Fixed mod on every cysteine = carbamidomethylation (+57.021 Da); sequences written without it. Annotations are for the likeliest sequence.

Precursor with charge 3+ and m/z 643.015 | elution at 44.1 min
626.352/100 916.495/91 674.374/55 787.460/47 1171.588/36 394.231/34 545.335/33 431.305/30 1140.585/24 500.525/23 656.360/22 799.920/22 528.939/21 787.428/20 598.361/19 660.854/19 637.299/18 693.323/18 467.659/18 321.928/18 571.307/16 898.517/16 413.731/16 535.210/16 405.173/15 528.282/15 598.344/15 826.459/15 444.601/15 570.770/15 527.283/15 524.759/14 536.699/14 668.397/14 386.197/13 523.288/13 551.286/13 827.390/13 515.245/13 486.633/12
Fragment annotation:
545.335,y5
674.374,y6 +E
787.460,y7 +I
394.231,y7^2
916.495,y8 +E
551.286,y10^2 +GQ
527.283,b6
626.352,b7 +V
826.459,b9 +IS
1140.585,b12 +GQE
656.360,y6-18
1171.588,y11-17
Putative peptide: APASVTVISGQEIEDGLIK
Match confidence: 90%
Mods: none
Molecular formula: C84H143N21O30
Calculated monoisotopic mass: 1926.0310 Da
Share of listed intensity explained: 51%
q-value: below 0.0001
Source protein: TonB-dependent outer membrane channel HutA (hutA, A0A0H3CA06)
Order not shown by the fragments: A1-T6, I8-S9, G10-Q11, D15-K19

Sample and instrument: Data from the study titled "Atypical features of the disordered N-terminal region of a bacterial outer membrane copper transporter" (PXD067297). The sample was taken from Caulobacter vibrioides NA1000. The sample: strain: NA1000; medium: PYE. Proteins were cut into peptides with trypsin. Instrument: timsTOF Pro.